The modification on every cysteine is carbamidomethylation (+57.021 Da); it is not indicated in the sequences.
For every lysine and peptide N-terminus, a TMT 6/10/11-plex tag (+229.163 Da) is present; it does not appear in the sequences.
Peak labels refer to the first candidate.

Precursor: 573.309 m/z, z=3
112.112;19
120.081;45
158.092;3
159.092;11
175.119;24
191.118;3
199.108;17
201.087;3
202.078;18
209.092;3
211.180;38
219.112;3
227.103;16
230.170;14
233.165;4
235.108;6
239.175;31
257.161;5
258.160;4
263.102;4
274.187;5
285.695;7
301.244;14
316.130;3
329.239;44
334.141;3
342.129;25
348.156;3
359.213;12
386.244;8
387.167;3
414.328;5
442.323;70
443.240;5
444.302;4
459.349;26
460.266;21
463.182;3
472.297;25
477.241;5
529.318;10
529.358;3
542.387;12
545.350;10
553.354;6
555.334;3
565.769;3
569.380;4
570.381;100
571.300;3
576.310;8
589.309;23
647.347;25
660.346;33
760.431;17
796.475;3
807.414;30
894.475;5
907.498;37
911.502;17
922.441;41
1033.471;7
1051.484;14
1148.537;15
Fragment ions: 175.119 (y1), 274.187 (y2), 460.266 (y3), 589.309 (y4), 660.346 (y5), 807.414 (y6), 922.441 (y7), 1051.484 (y8), 1148.537 (y9), 329.239 (b1), 442.323 (b2), 570.381 (b3), 796.475 (b5), 911.502 (b6), 158.092 (y1-17), 257.161 (y2-17), 443.240 (y3-17), 571.300 (y4-18), 1033.471 (y8-18), 565.769 (y9-18^2), 553.354 (b3-17), 894.475 (b6-17), 301.244 (a1), 414.328 (a2), 542.387 (a3), 191.118 (int(FA-28)), 199.108 (int(PE-28)), 201.087 (int(AE)), 209.092 (int(PE-18)), 219.112 (int(FA)), 227.103 (int(PE)), 235.108 (int(DF-28)), 263.102 (int(DF)), 316.130 (int(EW)), 334.141 (int(DFA)), 342.129 (int(PED)), 348.156 (int(FAE)), 387.167 (int(AEW)), 463.182 (int(EDFA)), 120.081 (immonium F), 159.092 (immonium W), 230.170 (cleaved tag)
Top hit: VLQPEDFAEWVR (confidence 0.99)
Modified residues: only the fixed ones; Calculated mass: 1716.9038 Da; Matched intensity: 68%; Backbone bonds with an ion: 11 of 11; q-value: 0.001; Residues the ladder does not order: none

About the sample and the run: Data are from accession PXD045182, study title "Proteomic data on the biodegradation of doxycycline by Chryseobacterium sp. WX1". The sample analysed here came from Chryseobacterium sp. P567. The sample: strain: WX1; material: cells; time: 24 h; medium: doxycycline degradation medium. Proteins were digested with trypsin. For these measurements the instrument was Orbitrap Exploris 480 and fragmentation was done by HCD.